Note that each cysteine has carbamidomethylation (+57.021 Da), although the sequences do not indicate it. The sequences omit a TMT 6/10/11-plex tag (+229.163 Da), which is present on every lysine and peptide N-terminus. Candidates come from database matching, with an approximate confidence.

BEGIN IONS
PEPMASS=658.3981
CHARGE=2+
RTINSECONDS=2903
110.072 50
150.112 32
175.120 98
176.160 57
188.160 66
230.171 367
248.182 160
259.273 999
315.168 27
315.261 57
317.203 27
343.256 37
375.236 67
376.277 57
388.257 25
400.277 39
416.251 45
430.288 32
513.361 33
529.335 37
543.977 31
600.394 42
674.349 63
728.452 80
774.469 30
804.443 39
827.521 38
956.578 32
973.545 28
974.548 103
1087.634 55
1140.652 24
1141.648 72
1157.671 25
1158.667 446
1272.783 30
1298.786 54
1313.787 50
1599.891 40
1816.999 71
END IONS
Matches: {"LGISQVQVSR": "90%"}
Modifications: only the fixed ones
Molecular formula: C54[13C]4H103N16[15N]O17
Calculated monoisotopic mass: 1314.7822 Da
Precursor mass error: -0.4 ppm
Explained intensity: 22%
Protein: RNA polymerase sigma-F factor (sigF, P07860)
Stretches of unproven order: Q7-S9
Interpreted peaks: 175.120 y1, 230.171 whole tag, 315.261 a1, 343.256 b1, 400.277 b2, 513.361 b3, 600.394 b4, 728.452 b5, 827.521 b6, 973.545 y9

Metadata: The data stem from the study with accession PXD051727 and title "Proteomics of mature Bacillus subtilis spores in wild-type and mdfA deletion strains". Sample organism: Bacillus subtilis PY79. The sample was digested using trypsin. The instrument was Orbitrap Fusion.